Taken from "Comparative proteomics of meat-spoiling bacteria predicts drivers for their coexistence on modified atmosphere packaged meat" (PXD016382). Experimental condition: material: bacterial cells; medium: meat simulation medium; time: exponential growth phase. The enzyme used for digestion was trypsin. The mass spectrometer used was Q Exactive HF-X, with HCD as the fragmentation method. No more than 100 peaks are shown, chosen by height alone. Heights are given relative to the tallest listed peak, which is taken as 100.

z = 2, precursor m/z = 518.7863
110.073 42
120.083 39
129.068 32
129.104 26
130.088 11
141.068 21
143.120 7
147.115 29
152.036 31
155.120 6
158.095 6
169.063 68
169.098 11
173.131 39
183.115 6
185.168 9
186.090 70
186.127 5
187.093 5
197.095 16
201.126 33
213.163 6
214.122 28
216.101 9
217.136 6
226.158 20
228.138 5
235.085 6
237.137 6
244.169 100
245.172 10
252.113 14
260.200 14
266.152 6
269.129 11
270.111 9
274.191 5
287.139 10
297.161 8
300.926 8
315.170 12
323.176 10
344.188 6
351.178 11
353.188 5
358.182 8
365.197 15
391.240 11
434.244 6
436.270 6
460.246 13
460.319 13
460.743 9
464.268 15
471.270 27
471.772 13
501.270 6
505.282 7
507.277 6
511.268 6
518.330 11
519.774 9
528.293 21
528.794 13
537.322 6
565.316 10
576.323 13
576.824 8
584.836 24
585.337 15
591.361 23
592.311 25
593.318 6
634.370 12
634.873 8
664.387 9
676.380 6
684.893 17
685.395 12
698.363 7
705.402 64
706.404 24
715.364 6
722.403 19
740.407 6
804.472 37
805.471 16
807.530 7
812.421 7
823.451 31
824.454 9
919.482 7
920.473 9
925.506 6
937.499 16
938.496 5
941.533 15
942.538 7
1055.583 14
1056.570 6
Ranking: {"VNTMMSILK": 0.99}
PTMs: none
Chemical formula: C44H81N11O13S2
Calculated monoisotopic mass: 1035.5457 Da
Error: +11.9 ppm
Bond coverage: 7 of 8
Organism: Carnobacterium divergens
Observed mass: 1035.558 Da
Peak assignments: 823.45 is y7; 147.12 is y1; 214.12 is b2; 129.10 is y1-H2O; 591.36 is y5; 722.40 is y6; 937.50 is y8; 197.10 is b2-NH3; 260.20 is y2; 460.32 is y4; 460.25 is y8-H2O²⁺; 315.17 is b3; 130.09 is y1-NH3; 920.47 is y8-NH3; 824.45 is y7 M+1; 460.74 is y8-H2O²⁺ M+1; 297.16 is b3-H2O; 919.48 is y8-H2O; 938.50 is y8 M+1; 186.13 is a2; 353.19 is y6-NH3²⁺
Probably mixed in: GQTVINHVLSNFPK [z=3] - 186.09 is b2; 244.17 is y2; 287.14 is b3; 391.24 is y3; 505.28 is y4; 705.40 is y6; 804.47 is y7; 941.53 is y8; 1055.58 is y9